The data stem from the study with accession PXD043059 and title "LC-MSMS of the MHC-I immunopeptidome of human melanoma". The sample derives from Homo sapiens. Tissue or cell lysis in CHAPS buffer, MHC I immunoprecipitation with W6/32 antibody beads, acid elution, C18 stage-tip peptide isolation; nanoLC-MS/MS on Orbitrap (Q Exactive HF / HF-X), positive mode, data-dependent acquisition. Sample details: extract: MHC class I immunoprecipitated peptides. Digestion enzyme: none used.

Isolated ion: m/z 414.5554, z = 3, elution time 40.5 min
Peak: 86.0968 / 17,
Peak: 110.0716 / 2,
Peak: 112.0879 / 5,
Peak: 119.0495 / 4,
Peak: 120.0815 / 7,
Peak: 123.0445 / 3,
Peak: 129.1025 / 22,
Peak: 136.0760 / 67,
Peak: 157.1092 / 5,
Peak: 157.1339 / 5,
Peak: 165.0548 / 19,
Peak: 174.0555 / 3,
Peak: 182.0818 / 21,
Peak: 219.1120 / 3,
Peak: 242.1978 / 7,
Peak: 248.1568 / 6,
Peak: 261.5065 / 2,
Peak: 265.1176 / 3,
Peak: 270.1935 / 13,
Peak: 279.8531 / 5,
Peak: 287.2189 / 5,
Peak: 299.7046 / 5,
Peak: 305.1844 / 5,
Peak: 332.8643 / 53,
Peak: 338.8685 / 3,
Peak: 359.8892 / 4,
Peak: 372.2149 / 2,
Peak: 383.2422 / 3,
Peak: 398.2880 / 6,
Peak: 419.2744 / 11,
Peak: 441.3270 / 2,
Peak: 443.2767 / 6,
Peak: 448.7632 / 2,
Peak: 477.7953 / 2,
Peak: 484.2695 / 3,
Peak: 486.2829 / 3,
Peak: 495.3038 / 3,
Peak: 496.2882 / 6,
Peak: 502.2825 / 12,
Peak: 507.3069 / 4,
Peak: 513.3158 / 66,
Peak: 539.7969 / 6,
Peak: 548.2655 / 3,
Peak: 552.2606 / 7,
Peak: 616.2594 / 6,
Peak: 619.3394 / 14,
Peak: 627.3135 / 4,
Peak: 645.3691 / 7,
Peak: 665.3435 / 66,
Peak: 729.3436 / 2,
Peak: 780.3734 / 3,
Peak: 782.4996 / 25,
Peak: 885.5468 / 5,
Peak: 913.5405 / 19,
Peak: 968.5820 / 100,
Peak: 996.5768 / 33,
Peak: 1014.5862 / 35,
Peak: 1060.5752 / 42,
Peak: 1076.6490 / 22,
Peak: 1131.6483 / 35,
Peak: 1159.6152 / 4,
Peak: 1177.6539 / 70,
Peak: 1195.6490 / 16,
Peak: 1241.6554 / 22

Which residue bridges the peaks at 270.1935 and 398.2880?
With a residue mass of 128.0950, lysine (K) matches the gap of 128.0945.

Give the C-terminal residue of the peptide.
Residue: tyrosine (Y).

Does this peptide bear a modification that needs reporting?
Yes, report oxidation on M8.

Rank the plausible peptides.
RIKDIRMM(ox)Y 0.85 or RIKDIRM(ox)MY 0.15

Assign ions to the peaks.
136.0760 Y immonium; 665.3435 y5-CH4SO; 513.3158 b4; 1060.5752 b8; 996.5768 b8-CH4SO; 782.4996 b6; 1241.6554 precursor; 182.0818 y1; 913.5405 b7; 86.0968 L/I immonium; 270.1935 b2; 242.1978 a2; 552.2606 y4-CH4SO; 398.2880 b3; 248.1568 b4-H2O^2+; 496.2882 b4-NH3; 616.2594 y4; 885.5468 a7; 112.0879 R-NH3 immonium; 265.1176 y2-CH4SO; 548.2655 internal IRMM(ox); 780.3734 y6-CH4SO; 495.3038 b4-H2O; 383.2422 b6-NH3^2+; 729.3436 y5; 448.7632 b7-NH3^2+

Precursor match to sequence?
The mass error is +1.9 ppm, as the calculated m/z is 414.5546.

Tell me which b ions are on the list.
b2, b3, b4, b6, b7 and b8.

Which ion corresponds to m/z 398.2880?
At m/z 398.2880 the ion is b3, which denotes the first 3 residues (RIK), charge 1+.

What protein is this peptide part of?
Acetyl-CoA carboxylase 1 (ACACA, Q13085), residues 472 to 480.